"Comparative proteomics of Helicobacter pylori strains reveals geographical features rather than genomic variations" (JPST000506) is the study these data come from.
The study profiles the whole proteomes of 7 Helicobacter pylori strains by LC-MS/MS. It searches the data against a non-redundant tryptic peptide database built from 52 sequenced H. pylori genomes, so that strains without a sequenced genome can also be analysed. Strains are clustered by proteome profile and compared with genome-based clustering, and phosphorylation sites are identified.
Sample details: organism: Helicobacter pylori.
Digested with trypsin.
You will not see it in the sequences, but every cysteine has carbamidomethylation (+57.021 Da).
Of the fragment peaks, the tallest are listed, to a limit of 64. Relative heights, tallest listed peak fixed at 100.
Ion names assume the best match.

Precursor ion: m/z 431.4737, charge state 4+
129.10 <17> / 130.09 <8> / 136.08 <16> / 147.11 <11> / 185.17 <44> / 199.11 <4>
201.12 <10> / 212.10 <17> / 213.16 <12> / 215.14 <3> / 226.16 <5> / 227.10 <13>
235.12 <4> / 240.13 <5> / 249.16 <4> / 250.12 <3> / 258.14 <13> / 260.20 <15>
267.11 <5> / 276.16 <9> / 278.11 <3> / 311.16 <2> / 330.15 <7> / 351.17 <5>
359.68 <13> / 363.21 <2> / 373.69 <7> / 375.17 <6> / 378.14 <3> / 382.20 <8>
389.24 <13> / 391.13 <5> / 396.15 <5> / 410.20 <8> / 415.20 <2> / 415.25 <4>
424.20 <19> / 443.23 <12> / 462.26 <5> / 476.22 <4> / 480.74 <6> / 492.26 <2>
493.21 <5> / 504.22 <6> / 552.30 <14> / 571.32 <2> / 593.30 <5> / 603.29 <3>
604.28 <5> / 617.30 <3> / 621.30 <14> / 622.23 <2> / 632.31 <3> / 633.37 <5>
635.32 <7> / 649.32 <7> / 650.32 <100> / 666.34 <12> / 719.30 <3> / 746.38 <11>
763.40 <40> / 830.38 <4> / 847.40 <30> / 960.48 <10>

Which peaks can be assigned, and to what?
129.10 (y1-18), 130.09 (y1-17), 136.08 (imm(Y)), 147.11 (y1), 199.11 (internal-EP-28), 212.10 (internal-PN), 226.16 (b2), 227.10 (internal-EP), 235.12 (internal-PH), 250.12 (internal-NY-28), 258.14 (y2-18), 267.11 (internal-HE), 276.16 (y2), 278.11 (internal-NY), 311.16 (b5^2+), 351.17 (b6-17^2+), 359.68 (b6^2+), 363.21 (b3), 373.69 (y6-17^2+), 375.17 (internal-PNY), 378.14 (internal-HEE-18), 382.20 (y6^2+), 389.24 (y3), 396.15 (internal-HEE), 415.20 (b7-18^2+), 424.20 (b7^2+), 480.74 (b8^2+), 492.26 (b4), 493.21 (internal-PHEE), 552.30 (y4), 593.30 (a5), 603.29 (b5-18), 604.28 (b5-17), 621.30 (b5), 649.32 (y5-17), 666.34 (y5), 719.30 (internal-PHEEPE), 746.38 (y6-17), 763.40 (y6), 830.38 (b7-17), 847.40 (b7), 960.48 (b8)

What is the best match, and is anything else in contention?
KPHEEPEIPNYLEK
Chance of being right: 0.99
Competing matches: nothing close

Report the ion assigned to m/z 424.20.
The ion b7^2+ gives the peak at m/z 424.20; it corresponds to the first 7 residues (KPHEEPE), charge 2+.

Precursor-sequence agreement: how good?
theoretical_mz=431.4729; error=+1.9 ppm.

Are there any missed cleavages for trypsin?
No missed sites.

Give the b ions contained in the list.
b2, b3, b4, b5, b6, b7 and b8.